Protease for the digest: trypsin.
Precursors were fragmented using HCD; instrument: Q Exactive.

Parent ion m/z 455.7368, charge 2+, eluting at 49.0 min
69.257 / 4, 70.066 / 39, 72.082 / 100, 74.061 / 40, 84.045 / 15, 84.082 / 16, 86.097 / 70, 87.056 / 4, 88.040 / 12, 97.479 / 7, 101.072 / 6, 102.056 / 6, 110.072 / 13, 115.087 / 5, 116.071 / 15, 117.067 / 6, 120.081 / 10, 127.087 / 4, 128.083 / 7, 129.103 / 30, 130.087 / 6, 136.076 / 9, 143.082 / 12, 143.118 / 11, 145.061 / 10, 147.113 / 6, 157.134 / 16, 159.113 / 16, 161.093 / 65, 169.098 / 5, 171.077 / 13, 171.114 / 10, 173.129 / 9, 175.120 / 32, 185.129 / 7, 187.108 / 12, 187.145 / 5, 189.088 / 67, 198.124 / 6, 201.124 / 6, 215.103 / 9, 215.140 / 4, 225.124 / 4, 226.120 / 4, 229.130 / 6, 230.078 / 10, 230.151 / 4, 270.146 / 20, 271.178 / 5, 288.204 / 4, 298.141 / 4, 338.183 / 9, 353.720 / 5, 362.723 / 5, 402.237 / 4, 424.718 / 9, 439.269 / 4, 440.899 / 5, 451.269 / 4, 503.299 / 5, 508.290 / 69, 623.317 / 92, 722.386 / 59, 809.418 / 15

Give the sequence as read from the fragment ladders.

At charge 2+, a precursor m/z of 455.7368 gives a neutral mass of 909.459 Da.

Stepping through the y ions from the C-terminus, beginning from water plus a proton (19.018):
y1 175.120: +156.102 = R
y2 338.183: +163.063 = Y
y3 451.269: +113.086 = L/I
y4 508.290: +57.021 = G
y5 623.317: +115.027 = D
y6 722.386: +99.069 = V
y7 809.418: +87.032 = S
Gap between the last y ion and the whole peptide (MH+): 101.05 = T

Match = TSVDGLYR, mass (calc.) = 909.456 Da. Telling L from I takes more than these masses.

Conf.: secure, 99%
Ion assignments: 72.08: V immonium, 623.32: y5, 86.10: L/I immonium, 508.29: y4, 189.09: b2, 161.09: a2, 722.39: y6, 74.06: a1, 175.12: y1, 270.15: b3-18, 159.11: int. SV-28, 809.42: y7, 171.08: b2-18, 88.04: D immonium, 187.11: int. SV, 143.12: int. GL-28, 171.11: int. GL, 136.08: Y immonium, 338.18: y2, 215.10: int. VD, 169.10: int. SV-18, 451.27: y3